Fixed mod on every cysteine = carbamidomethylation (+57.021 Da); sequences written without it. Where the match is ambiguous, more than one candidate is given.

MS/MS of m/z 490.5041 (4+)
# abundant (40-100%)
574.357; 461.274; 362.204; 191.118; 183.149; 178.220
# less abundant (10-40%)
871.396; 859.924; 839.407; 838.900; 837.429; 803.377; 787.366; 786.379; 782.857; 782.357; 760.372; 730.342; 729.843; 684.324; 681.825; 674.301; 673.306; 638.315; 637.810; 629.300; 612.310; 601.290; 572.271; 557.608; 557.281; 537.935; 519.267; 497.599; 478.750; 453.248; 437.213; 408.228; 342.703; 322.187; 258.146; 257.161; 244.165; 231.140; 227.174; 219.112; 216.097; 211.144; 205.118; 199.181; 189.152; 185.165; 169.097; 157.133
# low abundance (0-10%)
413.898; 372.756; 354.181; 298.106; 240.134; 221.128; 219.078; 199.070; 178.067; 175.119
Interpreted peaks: y3+ +SQK at 362.204; y4+ +V at 461.274; y4++ at 231.140; y5+ +L at 574.357; b3+ +ALH at 322.187; b4+ +D at 437.213; b4++ at 219.112; b7+ +TGK(gg) at 837.429; b11++ at 629.300; y2-H2O+ at 257.161; y2-NH3+ at 258.146; y6-H2O++ at 342.703; b12-H2O++ at 684.324; a2+ at 157.133
Candidates:
#1 ALHDTGK(gg)FTDGQLVSQK	0.90
Modified residues: a diglycine remnant of ubiquitin on K7
Elemental formula: C84H135N25O29
Theoretical neutral mass: 1957.9858 Da
Intensity explained: 28%
Backbone bonds with an ion: 7 of 16
Protein: Egl nine homolog 1 (EGLN1, Q9GZT9)
Protein's organism: Homo sapiens

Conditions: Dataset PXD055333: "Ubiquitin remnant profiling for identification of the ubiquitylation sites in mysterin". The sample analysed here came from Homo sapiens. Sample details: strain: HEK293T; material: cells; genotype: mysterin RING finger mutant (H4014N) overexpression; extract: K-ε-GG ubiquitin remnant peptide enrichment. The digesting enzyme was trypsin. Fragmentation: HCD; instrument: Orbitrap Fusion Lumos.